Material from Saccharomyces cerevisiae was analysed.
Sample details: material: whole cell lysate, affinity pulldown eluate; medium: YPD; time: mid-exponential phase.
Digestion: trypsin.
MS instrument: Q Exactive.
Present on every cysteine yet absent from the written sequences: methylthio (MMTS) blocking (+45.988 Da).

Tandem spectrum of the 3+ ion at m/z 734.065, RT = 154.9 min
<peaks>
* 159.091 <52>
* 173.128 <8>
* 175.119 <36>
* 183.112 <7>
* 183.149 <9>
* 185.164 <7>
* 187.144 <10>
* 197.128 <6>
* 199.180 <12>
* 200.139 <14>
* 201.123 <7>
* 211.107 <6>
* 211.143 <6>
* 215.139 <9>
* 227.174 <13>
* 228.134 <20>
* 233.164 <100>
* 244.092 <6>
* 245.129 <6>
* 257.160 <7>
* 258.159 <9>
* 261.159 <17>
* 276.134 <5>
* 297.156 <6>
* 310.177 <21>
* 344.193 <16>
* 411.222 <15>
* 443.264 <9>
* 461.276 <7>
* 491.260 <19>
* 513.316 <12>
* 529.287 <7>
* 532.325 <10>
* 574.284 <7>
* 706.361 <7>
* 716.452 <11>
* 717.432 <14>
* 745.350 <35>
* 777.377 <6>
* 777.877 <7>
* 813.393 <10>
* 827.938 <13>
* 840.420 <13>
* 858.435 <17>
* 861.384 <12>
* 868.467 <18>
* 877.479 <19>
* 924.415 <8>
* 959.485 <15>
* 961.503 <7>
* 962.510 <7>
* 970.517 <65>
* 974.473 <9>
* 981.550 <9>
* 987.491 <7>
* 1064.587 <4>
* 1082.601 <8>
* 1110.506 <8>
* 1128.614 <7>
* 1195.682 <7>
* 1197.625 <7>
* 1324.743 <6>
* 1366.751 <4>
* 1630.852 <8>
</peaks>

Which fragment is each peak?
{"y(2)": 310.177, "y(3)": 411.222, "y(4)": 574.284, "y(6)": 745.350, "y(7)": 858.435, "y(8)": 959.485, "y(14)²⁺": 827.938, "y(15)²⁺": 877.479, "y(16)²⁺": 970.517, "b(2)": 261.159, "b(9)": 1128.614, "y(7)-H2O": 840.420, "y(16)-H2O²⁺": 961.503, "b(7)-H2O": 868.467, "b(8)-H2O": 981.550, "b(11)-H2O": 1324.743, "a(2)": 233.164, "int. PL-CO": 183.149, "int. LT-CO": 187.144, "int. LT-H2O": 197.128, "int. PL": 211.143, "int. LT": 215.139, "int. WVSR": 529.287, "immonium W": 159.091}

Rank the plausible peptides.
FIWVSRPLELTIGNYTYK (0.99)

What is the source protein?
Mitochondrial metalloendopeptidase OMA1 (OMA1, P36163), residues 94 to 111.

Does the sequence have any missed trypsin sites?
It has none.